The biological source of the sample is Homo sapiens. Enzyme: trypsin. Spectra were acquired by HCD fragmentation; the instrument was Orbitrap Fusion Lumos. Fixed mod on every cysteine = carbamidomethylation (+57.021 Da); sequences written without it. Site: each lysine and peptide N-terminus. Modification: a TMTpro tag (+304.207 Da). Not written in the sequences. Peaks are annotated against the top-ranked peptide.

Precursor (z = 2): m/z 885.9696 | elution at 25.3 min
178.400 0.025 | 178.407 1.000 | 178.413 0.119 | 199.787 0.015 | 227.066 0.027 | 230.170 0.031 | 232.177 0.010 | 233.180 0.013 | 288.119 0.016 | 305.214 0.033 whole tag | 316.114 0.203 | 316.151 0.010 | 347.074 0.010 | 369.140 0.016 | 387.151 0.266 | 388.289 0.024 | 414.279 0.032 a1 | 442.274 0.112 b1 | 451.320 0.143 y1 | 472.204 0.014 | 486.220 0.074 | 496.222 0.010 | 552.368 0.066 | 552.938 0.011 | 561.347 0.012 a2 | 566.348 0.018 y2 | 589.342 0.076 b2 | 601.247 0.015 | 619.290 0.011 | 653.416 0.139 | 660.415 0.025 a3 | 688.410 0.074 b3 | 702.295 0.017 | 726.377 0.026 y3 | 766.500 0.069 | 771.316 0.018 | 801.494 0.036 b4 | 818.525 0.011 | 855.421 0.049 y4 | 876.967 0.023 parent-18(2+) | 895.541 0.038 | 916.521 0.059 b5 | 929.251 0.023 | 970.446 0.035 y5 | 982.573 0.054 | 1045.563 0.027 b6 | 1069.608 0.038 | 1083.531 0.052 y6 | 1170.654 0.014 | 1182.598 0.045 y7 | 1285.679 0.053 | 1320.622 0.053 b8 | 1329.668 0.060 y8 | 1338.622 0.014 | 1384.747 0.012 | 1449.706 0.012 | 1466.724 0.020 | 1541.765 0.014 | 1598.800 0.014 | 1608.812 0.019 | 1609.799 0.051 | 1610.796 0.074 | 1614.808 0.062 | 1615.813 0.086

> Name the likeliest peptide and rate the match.
HFVLDECDK (99%)

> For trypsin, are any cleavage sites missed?
The peptide contains none.

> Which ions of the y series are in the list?
y1, y2, y3, y4, y5, y6, y7 and y8.